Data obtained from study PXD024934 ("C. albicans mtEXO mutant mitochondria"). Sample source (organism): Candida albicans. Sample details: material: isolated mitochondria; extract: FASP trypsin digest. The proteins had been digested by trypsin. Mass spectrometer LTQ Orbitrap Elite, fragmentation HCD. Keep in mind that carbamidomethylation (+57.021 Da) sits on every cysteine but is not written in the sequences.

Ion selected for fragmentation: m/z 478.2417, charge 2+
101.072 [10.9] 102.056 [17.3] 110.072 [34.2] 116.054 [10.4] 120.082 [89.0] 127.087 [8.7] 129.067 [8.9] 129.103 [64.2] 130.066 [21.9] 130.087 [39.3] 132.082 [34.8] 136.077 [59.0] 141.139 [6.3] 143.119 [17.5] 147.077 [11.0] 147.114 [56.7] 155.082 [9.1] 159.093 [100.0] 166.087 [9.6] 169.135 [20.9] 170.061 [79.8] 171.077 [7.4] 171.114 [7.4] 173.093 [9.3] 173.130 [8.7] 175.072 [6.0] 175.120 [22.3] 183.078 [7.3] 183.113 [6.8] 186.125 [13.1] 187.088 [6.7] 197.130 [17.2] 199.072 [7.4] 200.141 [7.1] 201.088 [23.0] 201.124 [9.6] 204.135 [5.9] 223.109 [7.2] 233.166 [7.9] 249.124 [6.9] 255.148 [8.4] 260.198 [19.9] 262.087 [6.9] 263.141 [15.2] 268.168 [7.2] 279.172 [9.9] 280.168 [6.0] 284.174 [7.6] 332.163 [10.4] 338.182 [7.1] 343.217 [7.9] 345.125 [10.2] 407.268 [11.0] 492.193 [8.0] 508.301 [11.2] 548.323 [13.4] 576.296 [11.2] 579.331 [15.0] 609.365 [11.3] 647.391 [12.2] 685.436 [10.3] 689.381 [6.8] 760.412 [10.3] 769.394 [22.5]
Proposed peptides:
  WCTTFIK [0.98]
Modifications: only the fixed ones
Monoisotopic mass: 954.4633 Da
Matched intensity: 36%
Stretches of unproven order: none
Peaks accounted for: F immonium = 120.082, y1-H2O = 129.103, y1-NH3 = 130.087, y1 = 147.114, W immonium = 159.093, y2 = 260.198, y3 = 407.268, y5 = 609.365, y6 = 769.394